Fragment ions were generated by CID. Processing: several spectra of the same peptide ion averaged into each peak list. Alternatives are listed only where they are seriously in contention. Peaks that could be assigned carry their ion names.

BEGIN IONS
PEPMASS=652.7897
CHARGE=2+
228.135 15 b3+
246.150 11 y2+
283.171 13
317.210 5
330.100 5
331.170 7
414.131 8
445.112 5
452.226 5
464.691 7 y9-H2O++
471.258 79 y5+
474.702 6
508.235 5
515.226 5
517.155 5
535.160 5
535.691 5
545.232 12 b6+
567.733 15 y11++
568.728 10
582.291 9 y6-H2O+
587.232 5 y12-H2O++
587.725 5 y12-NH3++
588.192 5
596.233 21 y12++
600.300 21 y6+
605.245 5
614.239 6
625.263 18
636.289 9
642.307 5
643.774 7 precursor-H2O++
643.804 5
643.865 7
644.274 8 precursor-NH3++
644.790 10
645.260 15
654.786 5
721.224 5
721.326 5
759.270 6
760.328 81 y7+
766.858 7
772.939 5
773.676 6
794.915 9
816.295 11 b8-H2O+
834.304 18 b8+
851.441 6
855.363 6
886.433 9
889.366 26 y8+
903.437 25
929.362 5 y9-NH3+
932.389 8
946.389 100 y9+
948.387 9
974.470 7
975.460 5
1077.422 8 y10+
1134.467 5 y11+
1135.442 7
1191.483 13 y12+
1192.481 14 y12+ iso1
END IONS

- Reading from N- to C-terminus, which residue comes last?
  That is arginine (R).

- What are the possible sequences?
  LGGMGEC[+57.0215]EPGAAR (confidence 99%)

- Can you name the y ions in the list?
  y2, y5, y6, y7, y8, y9, y10, y11 and y12.

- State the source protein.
  Teosinte glume architecture 1 (TGA1, Q49I57), residues 63 to 75.